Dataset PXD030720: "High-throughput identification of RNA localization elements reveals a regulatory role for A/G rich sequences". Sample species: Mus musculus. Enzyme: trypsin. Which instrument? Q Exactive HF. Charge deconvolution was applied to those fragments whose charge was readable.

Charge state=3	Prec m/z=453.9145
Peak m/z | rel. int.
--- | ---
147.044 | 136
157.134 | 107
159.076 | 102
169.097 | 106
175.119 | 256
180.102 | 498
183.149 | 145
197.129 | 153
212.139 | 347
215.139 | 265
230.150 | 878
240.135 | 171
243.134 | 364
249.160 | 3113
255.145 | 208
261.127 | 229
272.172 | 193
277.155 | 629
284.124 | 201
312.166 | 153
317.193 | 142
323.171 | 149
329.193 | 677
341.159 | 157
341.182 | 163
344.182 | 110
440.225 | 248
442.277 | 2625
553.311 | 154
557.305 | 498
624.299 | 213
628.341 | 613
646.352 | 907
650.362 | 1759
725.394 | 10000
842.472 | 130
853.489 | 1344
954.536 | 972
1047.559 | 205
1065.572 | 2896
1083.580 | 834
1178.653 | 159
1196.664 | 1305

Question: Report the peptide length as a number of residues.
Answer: The peptide has 12 residues.

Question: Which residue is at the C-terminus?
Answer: R (arginine).

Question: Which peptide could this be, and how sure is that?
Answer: YLETKPADLGPR, probability 99%

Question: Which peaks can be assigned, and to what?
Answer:
175.119 y1
272.172 y2
329.193 y3
442.277 y4
557.305 y5
628.341 y6
725.394 y7
853.489 y8
954.536 y9
1083.580 y10
1196.664 y11
277.155 b2
255.145 y2-NH3
312.166 y3-NH3
1065.572 y10-H2O
1178.653 y11-H2O
249.160 a2
169.097 internal-PA
212.139 internal-TK-H2O
215.139 internal-LE-CO
230.150 internal-TK
243.134 internal-LE
284.124 internal-PAD
344.182 internal-LET